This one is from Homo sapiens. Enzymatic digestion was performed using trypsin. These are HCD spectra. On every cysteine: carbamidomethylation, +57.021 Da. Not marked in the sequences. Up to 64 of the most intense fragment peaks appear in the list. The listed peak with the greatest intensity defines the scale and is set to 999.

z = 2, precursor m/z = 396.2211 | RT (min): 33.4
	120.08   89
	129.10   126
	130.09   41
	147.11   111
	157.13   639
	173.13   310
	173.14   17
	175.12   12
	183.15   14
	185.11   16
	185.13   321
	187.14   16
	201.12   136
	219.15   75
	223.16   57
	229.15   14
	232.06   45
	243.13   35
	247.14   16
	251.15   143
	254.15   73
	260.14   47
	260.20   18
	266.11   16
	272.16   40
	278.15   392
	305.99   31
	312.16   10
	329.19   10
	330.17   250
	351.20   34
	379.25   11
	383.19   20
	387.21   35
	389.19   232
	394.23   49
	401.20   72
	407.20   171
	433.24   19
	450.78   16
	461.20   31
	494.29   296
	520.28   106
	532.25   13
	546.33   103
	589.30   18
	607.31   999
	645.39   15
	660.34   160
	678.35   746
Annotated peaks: 607.31 -> y5, 678.35 -> y6, 157.13 -> a2, 278.15 -> y2, 185.13 -> b2, 173.13 -> internal SI-CO, 330.17 -> internal SIE, 389.19 -> y3-H2O, 407.20 -> y3, 660.34 -> y6-H2O, 201.12 -> internal SI, 129.10 -> y1-H2O, 147.11 -> y1, 520.28 -> y4, 254.15 -> b3-H2O, 401.20 -> internal ASIE, 260.14 -> y2-H2O, 130.09 -> y1-NH3, 272.16 -> b3, 243.13 -> internal IE, 387.21 -> parent-H2O(2+), 589.30 -> y5-H2O, 312.16 -> internal SIE-H2O
Peptide: LASIEMK (0.99)
Calculated monoisotopic mass: 790.4259 Da
Error: +2.2 ppm
Share of listed intensity explained: 81%
Backbone bonds with an ion: 6 of 6
Organism: Homo sapiens
Neutral mass: 790.428 Da
Residues whose order the peaks leave open: none